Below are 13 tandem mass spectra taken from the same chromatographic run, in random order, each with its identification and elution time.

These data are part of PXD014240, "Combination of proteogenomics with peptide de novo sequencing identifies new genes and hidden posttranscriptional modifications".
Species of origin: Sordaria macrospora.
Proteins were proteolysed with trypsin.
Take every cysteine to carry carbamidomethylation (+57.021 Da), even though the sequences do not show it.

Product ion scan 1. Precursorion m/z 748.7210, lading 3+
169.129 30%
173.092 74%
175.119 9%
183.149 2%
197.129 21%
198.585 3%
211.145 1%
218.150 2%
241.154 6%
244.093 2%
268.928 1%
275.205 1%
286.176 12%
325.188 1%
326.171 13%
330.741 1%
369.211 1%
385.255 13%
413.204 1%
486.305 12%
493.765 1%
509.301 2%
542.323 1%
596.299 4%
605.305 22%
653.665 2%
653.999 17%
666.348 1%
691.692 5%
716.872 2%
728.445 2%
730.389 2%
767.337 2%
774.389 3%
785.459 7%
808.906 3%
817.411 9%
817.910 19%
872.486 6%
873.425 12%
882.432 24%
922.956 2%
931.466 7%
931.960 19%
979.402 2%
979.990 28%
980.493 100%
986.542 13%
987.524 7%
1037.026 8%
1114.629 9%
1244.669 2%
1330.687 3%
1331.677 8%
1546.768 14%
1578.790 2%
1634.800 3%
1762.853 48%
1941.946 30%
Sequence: TALPVESSESEKNSGNKTPIR
Probability: 99%
Peaks accounted for: {"b2+": 173.092, "y1+": 175.119, "internal LP-CO": 183.149, "internal PV": 197.129, "internal LP": 211.145, "b3+": 286.176, "internal PVE": 326.171, "y3+": 385.255, "internal PVES": 413.204, "y4+": 486.305, "y9++": 493.765, "y18+++": 653.665, "y6+": 728.445, "y13++": 730.389, "y7+": 785.459, "y15-NH3++": 808.906, "y15++": 817.411, "y8+": 872.486, "y16-NH3++": 873.425, "y17-NH3++": 922.956, "y17++": 931.466, "y18++": 979.990, "y9+": 986.542, "y10+": 1114.629, "y12+": 1330.687, "y14+": 1546.768, "y16+": 1762.853, "y18-NH3+": 1941.946}
RT: 18.4 min

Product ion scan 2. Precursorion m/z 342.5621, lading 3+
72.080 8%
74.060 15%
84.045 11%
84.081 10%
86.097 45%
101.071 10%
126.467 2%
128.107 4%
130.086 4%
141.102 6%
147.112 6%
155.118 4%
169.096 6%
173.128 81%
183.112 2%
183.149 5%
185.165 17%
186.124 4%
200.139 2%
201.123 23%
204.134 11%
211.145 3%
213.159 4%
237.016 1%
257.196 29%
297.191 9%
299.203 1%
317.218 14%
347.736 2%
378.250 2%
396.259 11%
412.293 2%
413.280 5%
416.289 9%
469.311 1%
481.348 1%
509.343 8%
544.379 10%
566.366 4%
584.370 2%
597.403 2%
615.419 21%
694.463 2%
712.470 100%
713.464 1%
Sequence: TVIPAKVIGK
Probability: 99%
Peaks accounted for: {"immonium V": 72.080, "y1++": 74.060, "immonium K-NH3": 84.081, "immonium L/I": 86.097, "y1-NH3+": 130.086, "internal PA-CO": 141.102, "y1+": 147.112, "internal PA": 169.096, "a2+": 173.128, "b2-H2O+": 183.112, "internal IP-CO": 183.149, "internal VI-CO": 185.165, "y2-H2O+": 186.124, "internal AK": 200.139, "b2+": 201.123, "y2+": 204.134, "internal IP": 211.145, "internal VI": 213.159, "internal PAK": 297.191, "y3+": 317.218, "internal PAKV": 396.259, "internal AKVI": 412.293, "y8++": 413.280, "y4+": 416.289, "internal PAKVI": 509.343, "y5+": 544.379, "internal PAKVIG": 566.366, "y6+": 615.419, "y7+": 712.470}
RT: 24.8 min

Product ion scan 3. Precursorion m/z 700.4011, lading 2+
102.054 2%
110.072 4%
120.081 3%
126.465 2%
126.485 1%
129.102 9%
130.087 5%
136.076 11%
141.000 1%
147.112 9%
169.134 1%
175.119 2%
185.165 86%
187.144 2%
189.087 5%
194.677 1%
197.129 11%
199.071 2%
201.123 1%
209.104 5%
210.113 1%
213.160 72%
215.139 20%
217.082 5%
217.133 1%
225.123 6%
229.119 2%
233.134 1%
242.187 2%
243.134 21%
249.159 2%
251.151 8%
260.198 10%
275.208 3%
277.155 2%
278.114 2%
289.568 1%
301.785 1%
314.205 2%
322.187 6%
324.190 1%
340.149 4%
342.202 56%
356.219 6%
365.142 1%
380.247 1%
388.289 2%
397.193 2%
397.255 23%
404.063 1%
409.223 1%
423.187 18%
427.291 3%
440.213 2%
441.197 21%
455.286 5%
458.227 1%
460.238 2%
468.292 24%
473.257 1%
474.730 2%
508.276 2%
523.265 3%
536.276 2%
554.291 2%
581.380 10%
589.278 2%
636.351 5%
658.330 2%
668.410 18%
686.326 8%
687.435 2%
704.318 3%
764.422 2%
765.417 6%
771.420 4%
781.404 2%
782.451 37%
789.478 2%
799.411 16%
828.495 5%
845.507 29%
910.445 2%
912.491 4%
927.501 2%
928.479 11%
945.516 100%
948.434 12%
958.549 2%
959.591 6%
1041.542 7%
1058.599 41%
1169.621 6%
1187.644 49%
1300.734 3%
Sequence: VLEIYNSIAHLK
Probability: 99%
Peaks accounted for: {"immonium E": 102.054, "immonium H": 110.072, "y1-H2O+": 129.102, "y1-NH3+": 130.087, "immonium Y": 136.076, "y1+": 147.112, "a2+": 185.165, "internal SI": 201.123, "internal AH": 209.104, "b2+": 213.160, "internal LE-CO": 215.139, "internal LE-H2O": 225.123, "y2-H2O+": 242.187, "internal LE": 243.134, "internal IY-CO": 249.159, "internal HL": 251.151, "y2+": 260.198, "internal IY": 277.155, "internal YN": 278.114, "a3+": 314.205, "internal IAH": 322.187, "b3-H2O+": 324.190, "b3+": 342.202, "internal LEI": 356.219, "y3+": 397.255, "a4+": 427.291, "b4+": 455.286, "y4+": 468.292, "y8++": 473.257, "y5+": 581.380, "y6+": 668.410, "y7+": 782.451, "y8-H2O+": 927.501, "y8-NH3+": 928.479, "y8+": 945.516, "y9+": 1058.599, "y10-H2O+": 1169.621, "y10+": 1187.644, "y11+": 1300.734}
RT: 53.9 min

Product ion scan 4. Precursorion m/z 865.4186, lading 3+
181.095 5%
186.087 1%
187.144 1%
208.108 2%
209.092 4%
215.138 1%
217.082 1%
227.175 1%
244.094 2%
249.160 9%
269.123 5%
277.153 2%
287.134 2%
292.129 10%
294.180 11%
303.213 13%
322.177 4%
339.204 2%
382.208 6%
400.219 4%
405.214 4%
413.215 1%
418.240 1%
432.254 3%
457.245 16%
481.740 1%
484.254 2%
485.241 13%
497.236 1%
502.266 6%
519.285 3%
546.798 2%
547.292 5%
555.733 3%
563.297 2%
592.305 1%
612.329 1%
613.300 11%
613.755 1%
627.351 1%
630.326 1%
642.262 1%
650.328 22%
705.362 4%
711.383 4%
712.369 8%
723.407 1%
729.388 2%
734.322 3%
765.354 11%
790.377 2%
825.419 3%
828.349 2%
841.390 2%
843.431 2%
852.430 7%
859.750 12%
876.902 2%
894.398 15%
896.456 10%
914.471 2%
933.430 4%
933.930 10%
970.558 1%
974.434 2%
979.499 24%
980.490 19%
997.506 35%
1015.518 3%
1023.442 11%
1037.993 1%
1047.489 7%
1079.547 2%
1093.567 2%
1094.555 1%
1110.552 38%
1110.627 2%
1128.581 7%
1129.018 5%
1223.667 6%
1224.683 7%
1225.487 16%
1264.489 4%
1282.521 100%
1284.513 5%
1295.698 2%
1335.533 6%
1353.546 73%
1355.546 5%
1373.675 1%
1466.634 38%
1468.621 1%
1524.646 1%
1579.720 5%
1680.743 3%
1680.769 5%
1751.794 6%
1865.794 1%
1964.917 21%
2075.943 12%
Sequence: QPLYQVNATLIAGDSEEDSMEKR
Probability: 99%
Peaks accounted for: {"internal NA": 186.087, "internal TL-CO": 187.144, "b2-H2O+": 208.108, "b2-NH3+": 209.092, "internal TL": 215.138, "internal SE": 217.082, "internal LI": 227.175, "internal AGD": 244.094, "internal LY-CO": 249.160, "internal NAT-H2O": 269.123, "internal LY": 277.153, "internal NAT": 287.134, "internal YQ": 292.129, "y2+": 303.213, "b3-NH3+": 322.177, "b3+": 339.204, "internal NATL": 400.219, "internal LYQ": 405.214, "internal QVNA": 413.215, "y3+": 432.254, "b4-H2O+": 484.254, "b4-NH3+": 485.241, "b4+": 502.266, "y9++": 555.733, "y4+": 563.297, "b5-NH3+": 613.300, "b5+": 630.326, "y5+": 650.328, "b6-H2O+": 711.383, "b6-NH3+": 712.369, "b6+": 729.388, "y6+": 765.354, "y14++": 790.377, "b7-H2O+": 825.419, "b7+": 843.431, "parent-NH3+++": 859.750, "y7+": 894.398, "b8-H2O+": 896.456, "b8+": 914.471, "y17++": 933.430, "y18-NH3++": 974.434, "b9-H2O+": 997.506, "b9+": 1015.518, "y8+": 1023.442, "y19-H2O++": 1037.993, "b11-H2O+": 1223.667, "y10+": 1225.487, "y11-H2O+": 1264.489, "y11+": 1282.521, "b12-NH3+": 1295.698, "y12-H2O+": 1335.533, "y12+": 1353.546, "y13+": 1466.634, "y14+": 1579.720, "y15+": 1680.769, "y16+": 1751.794, "y18+": 1964.917, "y19-NH3+": 2075.943}
RT: 55.5 min

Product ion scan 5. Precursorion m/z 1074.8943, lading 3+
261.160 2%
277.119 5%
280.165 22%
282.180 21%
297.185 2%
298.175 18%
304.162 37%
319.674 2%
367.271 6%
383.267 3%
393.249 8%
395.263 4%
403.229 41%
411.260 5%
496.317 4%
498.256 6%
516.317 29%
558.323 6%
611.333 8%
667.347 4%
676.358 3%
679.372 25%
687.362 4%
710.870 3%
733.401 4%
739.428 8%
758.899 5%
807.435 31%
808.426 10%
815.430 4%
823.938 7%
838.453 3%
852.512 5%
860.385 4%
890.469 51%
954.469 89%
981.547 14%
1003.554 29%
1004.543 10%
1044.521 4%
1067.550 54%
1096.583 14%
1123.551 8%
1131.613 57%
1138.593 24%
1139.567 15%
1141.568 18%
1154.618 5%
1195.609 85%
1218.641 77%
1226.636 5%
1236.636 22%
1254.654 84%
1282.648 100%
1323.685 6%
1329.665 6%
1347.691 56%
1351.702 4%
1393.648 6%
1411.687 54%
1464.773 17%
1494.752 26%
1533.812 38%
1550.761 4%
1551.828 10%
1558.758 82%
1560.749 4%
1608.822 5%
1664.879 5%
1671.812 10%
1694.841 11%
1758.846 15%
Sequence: IPALTDKLEDGTPISLFESGAIM[+15.9949]QYLVER
Probability: 99%
Peaks accounted for: {"internal LF": 261.160, "internal FE": 277.119, "internal PIS-H2O": 280.165, "b3+": 282.180, "internal PIS": 298.175, "y2+": 304.162, "a4+": 367.271, "b4+": 395.263, "y3+": 403.229, "internal PISL": 411.260, "b5+": 496.317, "internal PALTD": 498.256, "y4+": 516.317, "internal PISLF": 558.323, "b6+": 611.333, "b13-H2O++": 667.347, "b13++": 676.358, "y5+": 679.372, "b7+": 739.428, "y6+": 807.435, "b16-H2O++": 823.938, "b8+": 852.512, "y7-CH4SO+": 890.469, "y7+": 954.469, "b9+": 981.547, "y8-CH4SO+": 1003.554, "y8+": 1067.550, "b10+": 1096.583, "y10-CH4SO+": 1131.613, "y9+": 1138.593, "y10+": 1195.609, "y11-CH4SO+": 1218.641, "b12-H2O+": 1236.636, "b12+": 1254.654, "y11+": 1282.648, "y12-CH4SO+": 1347.691, "b13+": 1351.702, "y12+": 1411.687, "b14+": 1464.773, "y13-CH4SO+": 1494.752, "b15-H2O+": 1533.812, "b15+": 1551.828, "y13+": 1558.758, "b16+": 1664.879, "y14+": 1671.812, "y15+": 1758.846}
RT: 109.3 min

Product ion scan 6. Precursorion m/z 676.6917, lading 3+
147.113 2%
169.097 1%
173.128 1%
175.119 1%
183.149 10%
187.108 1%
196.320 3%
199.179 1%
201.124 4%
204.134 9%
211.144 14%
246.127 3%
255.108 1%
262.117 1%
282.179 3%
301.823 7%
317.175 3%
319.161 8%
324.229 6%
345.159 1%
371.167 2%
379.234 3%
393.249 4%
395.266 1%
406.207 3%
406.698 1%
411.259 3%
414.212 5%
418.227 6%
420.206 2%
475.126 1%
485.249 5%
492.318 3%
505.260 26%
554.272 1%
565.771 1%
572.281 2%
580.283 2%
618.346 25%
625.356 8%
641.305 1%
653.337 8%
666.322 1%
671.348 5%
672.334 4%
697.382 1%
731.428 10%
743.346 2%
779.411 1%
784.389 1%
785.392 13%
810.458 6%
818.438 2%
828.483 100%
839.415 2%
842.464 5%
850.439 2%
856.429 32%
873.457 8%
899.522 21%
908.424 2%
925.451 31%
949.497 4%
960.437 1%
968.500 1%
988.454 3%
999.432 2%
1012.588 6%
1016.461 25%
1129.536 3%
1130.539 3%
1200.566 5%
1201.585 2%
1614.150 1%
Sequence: IYHASVNACLAPLISVDGK
Probability: 99%
Peaks accounted for: {"y1+": 147.113, "internal AP": 169.097, "internal IS-CO": 173.128, "internal PL-CO": 183.149, "y2-NH3+": 187.108, "internal IS": 201.124, "y2+": 204.134, "internal PL": 211.144, "internal LAP": 282.179, "y3+": 319.161, "internal PLI": 324.229, "internal ACL": 345.159, "internal LAPL": 395.266, "internal PLIS": 411.259, "b3+": 414.212, "y4+": 418.227, "b8-NH3++": 420.206, "b4+": 485.249, "y5+": 505.260, "b5-H2O+": 554.272, "b5+": 572.281, "y6+": 618.346, "internal PLISVD": 625.356, "b6-H2O+": 653.337, "b6+": 671.348, "y7+": 731.428, "b7+": 785.392, "y8+": 828.483, "b8-NH3+": 839.415, "b8+": 856.429, "y9+": 899.522, "b9-NH3+": 999.432, "y10+": 1012.588, "b9+": 1016.461, "b10+": 1129.536, "b10+ isotope": 1130.539, "b11+": 1200.566}
RT: 60.0 min

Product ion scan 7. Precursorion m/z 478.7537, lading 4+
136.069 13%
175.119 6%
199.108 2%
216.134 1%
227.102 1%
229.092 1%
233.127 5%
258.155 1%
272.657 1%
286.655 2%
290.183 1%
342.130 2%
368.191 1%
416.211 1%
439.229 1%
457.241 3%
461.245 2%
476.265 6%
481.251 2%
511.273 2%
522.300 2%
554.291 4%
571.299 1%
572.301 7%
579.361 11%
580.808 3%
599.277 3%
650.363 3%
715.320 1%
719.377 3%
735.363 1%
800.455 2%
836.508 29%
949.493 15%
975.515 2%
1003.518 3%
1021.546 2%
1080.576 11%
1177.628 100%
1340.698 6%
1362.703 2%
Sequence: SKSTAPYPEDTRPPPLR
Probability: 99%
Peaks accounted for: {"y1+": 175.119, "b2-NH3+": 199.108, "b2+": 216.134, "internal PE": 227.102, "internal TR": 258.155, "b6++": 286.655, "y5++": 290.183, "internal PED": 342.130, "b7++": 368.191, "b5-H2O+": 457.241, "y8++": 476.265, "b6-H2O+": 554.291, "b6+": 572.301, "y5+": 579.361, "y10-NH3++": 580.808, "internal PEDTR": 599.277, "y12++": 719.377, "b7+": 735.363, "y7+": 836.508, "y9+": 1080.576, "y10+": 1177.628, "y11+": 1340.698}
RT: 24.0 min

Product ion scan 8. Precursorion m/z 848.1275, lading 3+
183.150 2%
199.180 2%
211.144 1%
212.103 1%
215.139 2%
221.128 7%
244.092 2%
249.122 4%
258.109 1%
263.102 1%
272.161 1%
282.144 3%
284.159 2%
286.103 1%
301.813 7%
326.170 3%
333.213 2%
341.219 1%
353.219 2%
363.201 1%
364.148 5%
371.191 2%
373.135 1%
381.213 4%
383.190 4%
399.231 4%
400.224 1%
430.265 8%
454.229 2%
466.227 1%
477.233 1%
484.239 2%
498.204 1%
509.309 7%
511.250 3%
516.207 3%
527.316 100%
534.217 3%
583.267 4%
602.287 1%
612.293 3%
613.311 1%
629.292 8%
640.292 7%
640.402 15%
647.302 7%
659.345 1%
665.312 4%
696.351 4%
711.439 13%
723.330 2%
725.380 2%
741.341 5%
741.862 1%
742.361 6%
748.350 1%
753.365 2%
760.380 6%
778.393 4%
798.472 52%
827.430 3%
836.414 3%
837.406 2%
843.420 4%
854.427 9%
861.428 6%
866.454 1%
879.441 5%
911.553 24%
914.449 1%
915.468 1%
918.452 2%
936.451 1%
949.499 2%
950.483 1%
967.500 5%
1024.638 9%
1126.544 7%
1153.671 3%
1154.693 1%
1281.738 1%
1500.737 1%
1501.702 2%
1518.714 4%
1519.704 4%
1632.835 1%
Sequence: TFDSTLLTGPLDQELISALPPSVK
Probability: 99%
Peaks accounted for: {"internal PL-CO": 183.150, "internal PL": 211.144, "internal TL": 215.139, "a2+": 221.128, "internal DQ": 244.092, "b2+": 249.122, "internal QE": 258.109, "internal FD": 263.102, "internal LTG": 272.161, "internal PPS": 282.144, "internal PSV": 284.159, "internal PLD": 326.170, "y3+": 333.213, "b3+": 364.148, "internal QEL": 371.191, "internal DQE": 373.135, "internal PPSV": 381.213, "internal GPLD": 383.190, "y4+": 430.265, "internal PLDQ": 454.229, "y5-H2O+": 509.309, "y5+": 527.316, "b5-H2O+": 534.217, "internal PLDQE": 583.267, "y6+": 640.402, "b6-H2O+": 647.302, "b6+": 665.312, "internal PLDQEL": 696.351, "y7+": 711.439, "b7-H2O+": 760.380, "b7+": 778.393, "y8+": 798.472, "b8-H2O+": 861.428, "b8+": 879.441, "y9+": 911.553, "b9-H2O+": 918.452, "y10+": 1024.638, "y11+": 1153.671, "y12+": 1281.738, "b14-NH3+": 1501.702, "b14+": 1518.714}
RT: 108.1 min

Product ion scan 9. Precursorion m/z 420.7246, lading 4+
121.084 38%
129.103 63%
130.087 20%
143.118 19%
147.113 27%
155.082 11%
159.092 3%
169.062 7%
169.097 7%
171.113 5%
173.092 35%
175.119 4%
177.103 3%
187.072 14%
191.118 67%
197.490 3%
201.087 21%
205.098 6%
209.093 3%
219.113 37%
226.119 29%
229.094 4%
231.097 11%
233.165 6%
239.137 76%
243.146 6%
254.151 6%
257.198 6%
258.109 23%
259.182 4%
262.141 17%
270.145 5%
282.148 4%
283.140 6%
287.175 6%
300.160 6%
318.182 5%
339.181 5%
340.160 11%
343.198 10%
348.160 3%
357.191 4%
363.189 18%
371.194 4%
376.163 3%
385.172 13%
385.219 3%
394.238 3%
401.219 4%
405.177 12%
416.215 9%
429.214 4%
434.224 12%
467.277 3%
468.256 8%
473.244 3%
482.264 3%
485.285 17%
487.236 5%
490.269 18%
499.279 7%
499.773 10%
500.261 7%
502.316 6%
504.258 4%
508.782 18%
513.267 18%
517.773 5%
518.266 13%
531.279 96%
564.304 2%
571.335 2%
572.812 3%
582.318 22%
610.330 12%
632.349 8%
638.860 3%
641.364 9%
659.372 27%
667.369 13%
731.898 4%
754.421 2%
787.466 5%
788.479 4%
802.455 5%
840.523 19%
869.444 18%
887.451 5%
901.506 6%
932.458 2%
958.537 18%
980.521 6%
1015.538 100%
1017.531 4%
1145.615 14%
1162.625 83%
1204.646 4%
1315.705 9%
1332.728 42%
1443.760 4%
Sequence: FAEGLFGGNKKPATDK
Probability: 99%
Peaks accounted for: {"y1-H2O+": 129.103, "y1-NH3+": 130.087, "internal GL-CO": 143.118, "y1+": 147.113, "internal EG-H2O": 169.062, "internal PA": 169.097, "internal GL": 171.113, "y3-H2O++": 173.092, "internal FG-CO": 177.103, "internal EG": 187.072, "a2+": 191.118, "internal AE": 201.087, "internal FG": 205.098, "b2+": 219.113, "internal GGN": 229.094, "internal NK": 243.146, "internal KK": 257.198, "internal AEG": 258.109, "y2+": 262.141, "internal PAT": 270.145, "internal GLF": 318.182, "b3+": 348.160, "internal GGNK": 357.191, "y3+": 363.189, "internal AEGL": 371.194, "internal FGGN": 376.163, "internal PATD": 385.172, "y7++": 394.238, "b4+": 405.177, "parent-H2O++++": 416.215, "y4+": 434.224, "a5+": 490.269, "y10-H2O++": 499.279, "y10-NH3++": 499.773, "y5-H2O+": 513.267, "b5+": 518.266, "y5+": 531.279, "y11-H2O++": 572.812, "y6-H2O+": 641.364, "y6+": 659.372, "y7+": 787.466, "y8+": 901.506, "y9+": 958.537, "y10+": 1015.538, "y11-NH3+": 1145.615, "y11+": 1162.625, "y13-NH3+": 1315.705, "y13+": 1332.728, "y14-H2O+": 1443.760}
RT: 23.8 min

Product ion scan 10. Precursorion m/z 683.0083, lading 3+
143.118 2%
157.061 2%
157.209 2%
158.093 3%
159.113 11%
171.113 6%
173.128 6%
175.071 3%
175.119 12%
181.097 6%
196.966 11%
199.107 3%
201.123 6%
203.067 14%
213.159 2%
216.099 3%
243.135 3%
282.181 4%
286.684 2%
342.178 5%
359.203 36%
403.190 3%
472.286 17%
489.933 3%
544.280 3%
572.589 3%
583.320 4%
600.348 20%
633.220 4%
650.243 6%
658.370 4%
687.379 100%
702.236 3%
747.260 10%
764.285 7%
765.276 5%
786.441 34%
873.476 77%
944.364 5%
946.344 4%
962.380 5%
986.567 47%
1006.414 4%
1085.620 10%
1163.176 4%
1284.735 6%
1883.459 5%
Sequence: SDFDNANPTVLSVSQLPSR
Probability: 99%
Peaks accounted for: {"y1-NH3+": 158.093, "internal PT-CO": 171.113, "internal TV-CO": 173.128, "a2+": 175.071, "y1+": 175.119, "internal PT-H2O": 181.097, "internal PT": 199.107, "internal TV": 201.123, "b2+": 203.067, "internal VL": 213.159, "internal SQ": 216.099, "y3-NH3+": 342.178, "y3+": 359.203, "y4+": 472.286, "y5-NH3+": 583.320, "y5+": 600.348, "b6-NH3+": 633.220, "b6+": 650.243, "y6+": 687.379, "b7-NH3+": 747.260, "b7+": 764.285, "y7+": 786.441, "y8+": 873.476, "b9-H2O+": 944.364, "b9+": 962.380, "y9+": 986.567, "y10+": 1085.620}
RT: 65.0 min

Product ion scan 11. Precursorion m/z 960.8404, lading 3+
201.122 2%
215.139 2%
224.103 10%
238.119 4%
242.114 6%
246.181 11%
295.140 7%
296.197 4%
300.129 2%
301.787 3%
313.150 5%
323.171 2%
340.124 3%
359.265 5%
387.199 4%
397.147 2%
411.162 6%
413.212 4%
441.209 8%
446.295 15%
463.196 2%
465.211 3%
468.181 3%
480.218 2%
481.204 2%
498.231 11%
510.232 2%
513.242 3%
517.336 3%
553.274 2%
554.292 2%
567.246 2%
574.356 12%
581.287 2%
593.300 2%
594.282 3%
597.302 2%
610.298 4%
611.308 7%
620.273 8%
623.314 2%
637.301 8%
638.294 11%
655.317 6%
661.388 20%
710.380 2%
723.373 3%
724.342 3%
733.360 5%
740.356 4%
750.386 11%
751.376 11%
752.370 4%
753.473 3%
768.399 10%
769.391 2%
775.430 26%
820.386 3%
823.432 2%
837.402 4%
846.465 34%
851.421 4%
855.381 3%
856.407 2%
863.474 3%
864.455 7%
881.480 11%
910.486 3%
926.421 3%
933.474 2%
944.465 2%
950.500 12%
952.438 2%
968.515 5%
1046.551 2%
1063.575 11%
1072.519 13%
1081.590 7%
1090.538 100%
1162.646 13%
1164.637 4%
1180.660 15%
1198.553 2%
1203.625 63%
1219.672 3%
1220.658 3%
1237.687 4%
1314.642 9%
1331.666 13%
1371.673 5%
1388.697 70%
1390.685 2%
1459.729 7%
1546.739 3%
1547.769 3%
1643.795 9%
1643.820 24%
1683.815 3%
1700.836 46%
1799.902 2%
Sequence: GANGGAGGLILSLVGPSAGQLEDANSGASLVK
Probability: 99%
Peaks accounted for: {"internal LS": 201.122, "y4-NH3++": 215.139, "internal GPS-H2O": 224.103, "internal GPS": 242.114, "y2+": 246.181, "b4+": 300.129, "internal GPSA": 313.150, "b5-NH3+": 340.124, "y3+": 359.265, "b6-NH3+": 411.162, "internal PSAGQ": 441.209, "y4+": 446.295, "b7-NH3+": 468.181, "y5+": 517.336, "internal PSAGQL": 554.292, "y6+": 574.356, "y12-H2O++": 593.300, "b9-H2O+": 637.301, "b9-NH3+": 638.294, "b9+": 655.317, "y7+": 661.388, "b10-H2O+": 750.386, "b10-NH3+": 751.376, "b10+": 768.399, "y8+": 775.430, "y9+": 846.465, "b11-H2O+": 863.474, "b11-NH3+": 864.455, "b11+": 881.480, "y10-NH3+": 944.465, "b12-H2O+": 950.500, "b12+": 968.515, "b13-H2O+": 1063.575, "y11-H2O+": 1072.519, "b13+": 1081.590, "y11+": 1090.538, "b14-H2O+": 1162.646, "b14+": 1180.660, "y12+": 1203.625, "b15-H2O+": 1219.672, "b15-NH3+": 1220.658, "b15+": 1237.687, "y13-NH3+": 1314.642, "y13+": 1331.666, "y14-NH3+": 1371.673, "y14+": 1388.697, "y15+": 1459.729, "y17+": 1643.820, "y18-NH3+": 1683.815, "y18+": 1700.836, "y19+": 1799.902}
RT: 91.8 min

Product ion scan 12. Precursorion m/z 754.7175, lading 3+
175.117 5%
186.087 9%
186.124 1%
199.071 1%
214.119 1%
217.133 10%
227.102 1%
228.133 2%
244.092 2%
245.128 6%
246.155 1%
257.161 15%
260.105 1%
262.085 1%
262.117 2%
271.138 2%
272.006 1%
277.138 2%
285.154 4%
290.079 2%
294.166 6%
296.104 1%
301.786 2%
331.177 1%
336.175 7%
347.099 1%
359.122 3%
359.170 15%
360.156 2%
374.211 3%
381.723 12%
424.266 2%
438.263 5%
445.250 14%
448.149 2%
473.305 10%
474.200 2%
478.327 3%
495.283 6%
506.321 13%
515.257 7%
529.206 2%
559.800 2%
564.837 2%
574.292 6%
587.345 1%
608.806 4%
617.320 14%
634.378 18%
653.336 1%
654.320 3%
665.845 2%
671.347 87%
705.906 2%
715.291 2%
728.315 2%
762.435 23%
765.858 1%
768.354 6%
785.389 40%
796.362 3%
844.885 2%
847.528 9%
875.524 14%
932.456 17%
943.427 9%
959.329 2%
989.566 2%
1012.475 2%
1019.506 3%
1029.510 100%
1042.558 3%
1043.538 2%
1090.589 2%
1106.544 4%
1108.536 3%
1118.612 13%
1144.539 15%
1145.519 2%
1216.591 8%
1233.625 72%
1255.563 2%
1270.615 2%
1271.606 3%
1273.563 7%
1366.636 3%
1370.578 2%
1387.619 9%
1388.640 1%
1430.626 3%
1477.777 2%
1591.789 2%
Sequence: HRVIQQLNEDPFNPEAQAR
Probability: 99%
Peaks accounted for: {"y1+": 175.117, "internal PF-CO": 217.133, "internal PE": 227.102, "internal LN": 228.133, "internal NE": 244.092, "internal PF": 245.128, "y2+": 246.155, "internal FN": 262.117, "internal AQA": 271.138, "b2-NH3+": 277.138, "b2+": 294.166, "y6++": 336.175, "internal PFN": 359.170, "internal DPF": 360.156, "y3+": 374.211, "b6++": 381.723, "b7++": 438.263, "y4+": 445.250, "internal DPFN": 474.200, "a4+": 478.327, "b8++": 495.283, "b4+": 506.321, "y9++": 515.257, "b9++": 559.800, "y5+": 574.292, "b10-NH3++": 608.806, "b10++": 617.320, "b5+": 634.378, "y6-H2O+": 653.336, "y6-NH3+": 654.320, "b11++": 665.845, "y6+": 671.347, "b6+": 762.435, "y7-NH3+": 768.354, "y7+": 785.389, "a7+": 847.528, "b7+": 875.524, "y8+": 932.456, "b8+": 989.566, "y9-NH3+": 1012.475, "y9+": 1029.510, "b9+": 1118.612, "y10+": 1144.539, "b10-NH3+": 1216.591, "b10+": 1233.625, "y11-H2O+": 1255.563, "y11+": 1273.563, "y12-NH3+": 1370.578, "y12+": 1387.619, "b13+": 1591.789}
Probably co-isolated: AGGVCEGTVCYSGDM[+15.9949]LNPTKK (3+), giving b3+ 186.087, b4+ 285.154, y4+ 473.305, y5+ 587.345, y10+ 1106.544
RT: 38.2 min

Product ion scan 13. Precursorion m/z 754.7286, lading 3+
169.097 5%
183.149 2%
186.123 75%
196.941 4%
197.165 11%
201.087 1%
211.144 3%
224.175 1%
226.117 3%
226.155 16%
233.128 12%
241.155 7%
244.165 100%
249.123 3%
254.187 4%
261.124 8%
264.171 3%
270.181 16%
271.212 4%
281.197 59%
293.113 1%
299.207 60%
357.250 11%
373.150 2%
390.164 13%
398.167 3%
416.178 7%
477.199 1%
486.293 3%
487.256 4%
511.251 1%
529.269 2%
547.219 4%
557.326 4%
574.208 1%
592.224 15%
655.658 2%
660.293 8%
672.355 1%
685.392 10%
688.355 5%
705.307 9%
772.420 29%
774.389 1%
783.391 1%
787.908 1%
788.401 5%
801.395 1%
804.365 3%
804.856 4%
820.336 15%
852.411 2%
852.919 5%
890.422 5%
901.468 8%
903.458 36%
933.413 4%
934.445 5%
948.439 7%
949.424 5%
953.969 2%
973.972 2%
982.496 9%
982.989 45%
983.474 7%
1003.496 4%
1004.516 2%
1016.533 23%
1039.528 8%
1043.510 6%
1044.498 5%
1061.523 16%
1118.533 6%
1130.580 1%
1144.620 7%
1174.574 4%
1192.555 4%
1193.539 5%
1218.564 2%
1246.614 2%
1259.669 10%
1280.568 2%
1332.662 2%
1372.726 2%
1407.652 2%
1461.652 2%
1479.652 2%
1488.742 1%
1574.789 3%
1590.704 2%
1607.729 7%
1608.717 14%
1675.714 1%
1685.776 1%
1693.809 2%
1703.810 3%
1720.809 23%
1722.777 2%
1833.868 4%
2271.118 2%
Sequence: GKLPYESDIDKLMSGAAEIPK
Probability: 99%
Peaks accounted for: {"b2-NH3+": 169.097, "internal LP-CO": 183.149, "b2+": 186.123, "internal AE": 201.087, "internal LP": 211.144, "y2-H2O+": 226.155, "internal PY-CO": 233.128, "y2+": 244.165, "internal PY": 261.124, "a3+": 271.212, "b3-H2O+": 281.197, "internal YE": 293.113, "b3+": 299.207, "y3+": 357.250, "internal PYE": 390.164, "internal PYES": 477.199, "y4+": 486.293, "y5+": 557.326, "internal PYESD": 592.224, "y7+": 685.392, "b6+": 688.355, "internal PYESDI": 705.307, "y8+": 772.420, "y15++": 787.908, "b8+": 890.422, "y9+": 903.458, "y18-NH3++": 973.972, "y18++": 982.496, "b9+": 1003.496, "y10+": 1016.533, "b10+": 1118.533, "y11+": 1144.620, "b11+": 1246.614, "y12+": 1259.669, "y13+": 1372.726, "y15+": 1574.789}
RT: 67.1 min